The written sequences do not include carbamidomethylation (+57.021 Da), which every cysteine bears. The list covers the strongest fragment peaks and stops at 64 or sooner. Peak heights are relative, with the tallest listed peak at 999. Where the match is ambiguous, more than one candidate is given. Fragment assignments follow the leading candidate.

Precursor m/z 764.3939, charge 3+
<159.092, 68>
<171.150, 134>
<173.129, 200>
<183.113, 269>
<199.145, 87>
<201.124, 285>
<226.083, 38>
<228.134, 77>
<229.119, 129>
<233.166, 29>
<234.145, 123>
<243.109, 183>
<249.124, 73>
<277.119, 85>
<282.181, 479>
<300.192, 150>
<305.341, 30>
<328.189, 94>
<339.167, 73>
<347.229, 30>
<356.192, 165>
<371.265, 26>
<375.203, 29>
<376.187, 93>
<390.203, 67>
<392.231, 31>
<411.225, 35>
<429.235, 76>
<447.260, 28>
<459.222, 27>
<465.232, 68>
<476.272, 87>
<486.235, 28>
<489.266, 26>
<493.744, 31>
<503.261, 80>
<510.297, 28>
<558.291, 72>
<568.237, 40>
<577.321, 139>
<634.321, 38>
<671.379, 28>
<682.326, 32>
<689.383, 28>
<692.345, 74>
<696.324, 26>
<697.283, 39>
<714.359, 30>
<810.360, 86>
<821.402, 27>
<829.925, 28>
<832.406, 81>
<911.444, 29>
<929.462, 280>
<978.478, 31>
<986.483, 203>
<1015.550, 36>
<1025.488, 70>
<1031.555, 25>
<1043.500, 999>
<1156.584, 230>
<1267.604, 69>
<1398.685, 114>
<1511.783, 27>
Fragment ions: no ion series assigned
Peptide candidates: unassigned
Neutral mass: 2290.160 Da

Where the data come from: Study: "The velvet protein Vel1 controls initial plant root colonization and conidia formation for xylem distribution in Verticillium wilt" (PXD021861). In terms of species, the sample is from Verticillium dahliae JR2. The digest was prepared with trypsin. The instrument in this experiment was Q Exactive HF; ions were fragmented by HCD.